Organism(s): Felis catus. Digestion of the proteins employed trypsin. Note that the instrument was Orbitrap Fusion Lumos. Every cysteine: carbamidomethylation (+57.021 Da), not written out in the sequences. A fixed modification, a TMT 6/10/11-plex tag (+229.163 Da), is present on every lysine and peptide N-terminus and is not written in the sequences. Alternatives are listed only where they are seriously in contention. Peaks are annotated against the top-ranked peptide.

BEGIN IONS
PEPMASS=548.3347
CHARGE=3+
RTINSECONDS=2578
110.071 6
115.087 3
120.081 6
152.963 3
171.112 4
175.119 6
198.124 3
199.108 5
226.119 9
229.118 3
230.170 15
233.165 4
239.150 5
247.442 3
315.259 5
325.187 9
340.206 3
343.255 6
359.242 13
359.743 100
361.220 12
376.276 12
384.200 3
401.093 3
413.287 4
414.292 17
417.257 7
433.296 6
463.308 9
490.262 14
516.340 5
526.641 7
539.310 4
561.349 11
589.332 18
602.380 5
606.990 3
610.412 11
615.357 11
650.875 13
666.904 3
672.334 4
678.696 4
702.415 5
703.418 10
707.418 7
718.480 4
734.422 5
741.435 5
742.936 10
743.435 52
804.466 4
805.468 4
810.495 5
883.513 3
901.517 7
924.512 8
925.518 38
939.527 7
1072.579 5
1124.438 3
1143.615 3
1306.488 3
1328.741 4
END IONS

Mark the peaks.
y1	376.276
y2	463.308
y4	718.480
y4^2+	359.743
y5^2+	417.257
y9^2+	615.357
y10^2+	650.875
b1	343.255
b2	414.292
b4	610.412
b6	810.495
b7	925.518
y3-NH3	602.380
a1	315.259
int. VA	171.112
tag ion	230.170

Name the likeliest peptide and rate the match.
{"LAPVAEDVRSK": "high, 99%"}

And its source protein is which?
Apolipoprotein A-IV (APOA4, M3W955), residues 267 to 277.

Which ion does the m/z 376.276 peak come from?
The ion at m/z 376.276 is y1, corresponding to the last residue (K), charge 1+.

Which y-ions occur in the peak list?
y1, y2, y4, y5, y9 and y10.

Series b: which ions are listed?
b1, b2, b4, b6 and b7.